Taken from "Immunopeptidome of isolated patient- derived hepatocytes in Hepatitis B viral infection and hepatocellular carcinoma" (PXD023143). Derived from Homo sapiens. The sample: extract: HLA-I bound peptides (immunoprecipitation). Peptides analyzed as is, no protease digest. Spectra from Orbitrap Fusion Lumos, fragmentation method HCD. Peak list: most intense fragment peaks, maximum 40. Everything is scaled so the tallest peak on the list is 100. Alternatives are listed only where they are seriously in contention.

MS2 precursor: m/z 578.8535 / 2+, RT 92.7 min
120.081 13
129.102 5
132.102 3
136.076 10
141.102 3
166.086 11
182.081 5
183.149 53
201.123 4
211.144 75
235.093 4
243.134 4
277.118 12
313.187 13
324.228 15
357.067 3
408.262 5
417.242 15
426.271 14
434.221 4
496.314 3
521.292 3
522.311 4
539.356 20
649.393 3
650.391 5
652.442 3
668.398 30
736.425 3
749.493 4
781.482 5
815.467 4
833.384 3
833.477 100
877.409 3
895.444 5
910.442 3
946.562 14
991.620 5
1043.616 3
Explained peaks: 166.086: y1 +F, 521.292: y4 +LLE, 649.393: y5 +K, 736.425: y6 +S, 833.477: y7 +P, 417.242: y7 2+, 946.562: y8 +I, 1043.616: y9 +P, 522.311: y9 2+, 211.144: b2 +LP, 324.228: b3 +I, 749.493: b7, 991.620: b9 +LE, 496.314: b9 2+, 277.118: y2-H2O, 815.467: y7-H2O, 183.149: a2, 243.134: internal LE, 313.187: internal PSK, 426.271: internal IPSK, 539.356: internal PSKLL, 668.398: internal PSKLLE, 120.081: imm F
Peptide call: LPIPSKLLEF [firm]
PTMs: none | Formula: C57H93N11O14 | Calculated monoisotopic mass: 1155.6903 Da | Precursor error: +1.8 ppm | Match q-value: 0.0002 | Order taken from the database: L8-E9